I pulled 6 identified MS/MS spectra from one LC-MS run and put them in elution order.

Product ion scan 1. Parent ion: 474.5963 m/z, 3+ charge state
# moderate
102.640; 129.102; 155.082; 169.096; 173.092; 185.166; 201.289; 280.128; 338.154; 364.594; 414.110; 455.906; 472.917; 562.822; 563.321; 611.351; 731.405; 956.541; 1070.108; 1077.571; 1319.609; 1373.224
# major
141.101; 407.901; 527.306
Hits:
1. EAPAPPKAEAK[+114.0429]AK (0.85)
Matched peaks: 527.306: y9^2 | 407.901: y11^3 | 141.101: internal AP-28 | 173.092: a2 | 129.102: y1-18 | 169.096: internal AP | 562.822: y10^2 | 611.351: y11^2 | 731.405: y6 | 280.128: b3-18

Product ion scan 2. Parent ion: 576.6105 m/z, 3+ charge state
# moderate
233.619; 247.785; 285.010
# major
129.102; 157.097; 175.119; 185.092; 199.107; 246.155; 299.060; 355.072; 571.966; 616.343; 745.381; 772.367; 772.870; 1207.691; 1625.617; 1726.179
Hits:
1. SPPESENK[+114.0429]EQLEAR (0.90)
Matched peaks: 772.870: y12^2 M+1 | 157.097: a2 | 772.367: y12^2 | 745.381: y6 | 185.092: b2 | 616.343: y5 | 175.119: y1 | 246.155: y2

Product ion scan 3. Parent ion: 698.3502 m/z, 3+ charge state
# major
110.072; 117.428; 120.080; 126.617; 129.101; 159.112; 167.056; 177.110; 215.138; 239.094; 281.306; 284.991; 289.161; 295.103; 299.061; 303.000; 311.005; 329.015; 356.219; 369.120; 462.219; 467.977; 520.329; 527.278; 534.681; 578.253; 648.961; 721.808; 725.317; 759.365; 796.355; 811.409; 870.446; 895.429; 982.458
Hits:
1. FVGHTK[+114.0429]DVLSVAFSSDNR (0.90)
Matched peaks: 578.253: y5 | 796.355: y7 | 725.317: y6 | 982.458: y9 | 120.080: imm F | 289.161: y2 | 895.429: y8 | 110.072: imm H

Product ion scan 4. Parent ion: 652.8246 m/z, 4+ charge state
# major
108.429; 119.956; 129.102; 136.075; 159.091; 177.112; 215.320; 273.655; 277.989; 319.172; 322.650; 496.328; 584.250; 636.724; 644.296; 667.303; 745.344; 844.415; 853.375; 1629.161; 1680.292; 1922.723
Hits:
1. ETHADLWPAK[+114.0429]QYPLVTPNEER (0.90)
Matched peaks: 159.091: imm W | 644.296: y5 | 136.075: imm Y | 853.375: b7 | 745.344: y6 | 667.303: b6 | 844.415: y7 | 322.650: y5^2

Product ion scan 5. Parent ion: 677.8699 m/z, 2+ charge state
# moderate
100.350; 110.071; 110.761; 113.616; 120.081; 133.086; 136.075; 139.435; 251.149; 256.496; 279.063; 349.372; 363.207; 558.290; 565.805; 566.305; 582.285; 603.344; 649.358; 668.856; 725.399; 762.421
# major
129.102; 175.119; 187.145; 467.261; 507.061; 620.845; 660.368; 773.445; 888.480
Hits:
1. [-17.0265]-QIK[+114.0429]DLGSELVR (0.99)
Matched peaks: 888.480: y8 | 660.368: y6 | 773.445: y7 | 175.119: y1 | 467.261: b3 | 582.285: b4 | 566.305: y9^2 M+1 | 565.805: y9^2 | 603.344: y5 | 668.856: prec-18^2

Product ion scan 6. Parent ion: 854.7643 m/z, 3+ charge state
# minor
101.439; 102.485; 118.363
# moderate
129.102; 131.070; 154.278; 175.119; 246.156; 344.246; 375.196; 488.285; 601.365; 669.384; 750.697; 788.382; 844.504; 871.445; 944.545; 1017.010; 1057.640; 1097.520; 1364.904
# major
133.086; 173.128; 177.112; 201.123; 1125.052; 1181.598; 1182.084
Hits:
1. TVIGC[+57.0215]SGFHGDC[+57.0215]LTLTK[+114.0429]IIEAR (0.90)
Matched peaks: 173.128: a2 | 201.123: b2 | 1125.052: y19^2 | 1181.598: y20^2 | 944.545: y7 | 246.156: y2 | 601.365: y5 | 375.196: y3 | 1057.640: y8 | 488.285: y4 | 175.119: y1

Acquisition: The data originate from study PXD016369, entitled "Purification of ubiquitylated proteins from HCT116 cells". Organism(s): Homo sapiens. The study asks which proteins become ubiquitylated when human colon carcinoma cells are exposed to hyperosmotic stress. HCT116 cells were treated with 0.2 M sucrose for 0, 15 or 30 min in two biological replicate experiments, and di-Gly (ubiquitin remnant) peptides were profiled label-free. The proteins underwent trypsin digestion. Mass spectrometer used: Q Exactive.